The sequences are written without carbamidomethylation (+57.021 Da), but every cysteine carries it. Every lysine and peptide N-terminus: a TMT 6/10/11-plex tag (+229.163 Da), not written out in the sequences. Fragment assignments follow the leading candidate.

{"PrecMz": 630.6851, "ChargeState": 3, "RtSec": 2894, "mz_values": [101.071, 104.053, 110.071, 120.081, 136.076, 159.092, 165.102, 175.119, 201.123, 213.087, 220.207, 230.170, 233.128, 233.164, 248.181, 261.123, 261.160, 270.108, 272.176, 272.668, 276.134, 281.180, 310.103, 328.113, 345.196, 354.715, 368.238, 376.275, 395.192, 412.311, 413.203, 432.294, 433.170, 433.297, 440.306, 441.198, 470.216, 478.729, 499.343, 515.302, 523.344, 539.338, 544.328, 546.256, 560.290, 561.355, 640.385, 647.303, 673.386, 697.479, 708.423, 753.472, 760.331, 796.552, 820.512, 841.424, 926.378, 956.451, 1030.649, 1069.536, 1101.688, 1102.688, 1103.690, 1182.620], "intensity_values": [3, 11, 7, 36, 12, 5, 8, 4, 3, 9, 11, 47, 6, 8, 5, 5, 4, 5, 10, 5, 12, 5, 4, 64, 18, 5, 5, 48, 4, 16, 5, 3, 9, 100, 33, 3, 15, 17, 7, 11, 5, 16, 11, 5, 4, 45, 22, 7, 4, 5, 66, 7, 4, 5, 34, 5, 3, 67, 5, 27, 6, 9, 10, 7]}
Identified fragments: imm(Q) 101.071, imm(F) 120.081, int PD 213.087, intact tag 230.170, int IF-CO 233.164, int IF 261.160, y3-NH3++ 272.668, int FQ 276.134, y3++ 281.180, int PDD 328.113, b1 345.196, y4++ 354.715, y1 376.275, y2 433.297, int PDDI 441.198, b3 515.302, y3-NH3 544.328, y3 561.355, y4 708.423, b6 841.424, b7 956.451, b8 1069.536, b9 1182.620
Matches:
- DGLNPDDIIFQGK (high)
Mods: only the fixed ones
Chemical formula: C79[13C]8H138N18[15N]2O26
Calculated monoisotopic mass: 1889.0300 Da
Intensity explained: 62%
Source protein: HlyD family efflux transporter periplasmic adaptor subunit (DQK91_13225, A0A6P1ZES9)
Taxon: Oceanidesulfovibrio marinus
Observed mass: 1889.033 Da
Order not shown by the fragments: G2-L3, N4-D6

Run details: Sample from Oceanidesulfovibrio marinus. Experimental condition: run type: fraction series; strain: CS1; material: cells. Peptides were produced with trypsin as the protease. MS instrument: Q Exactive Plus | fragmentation: HCD.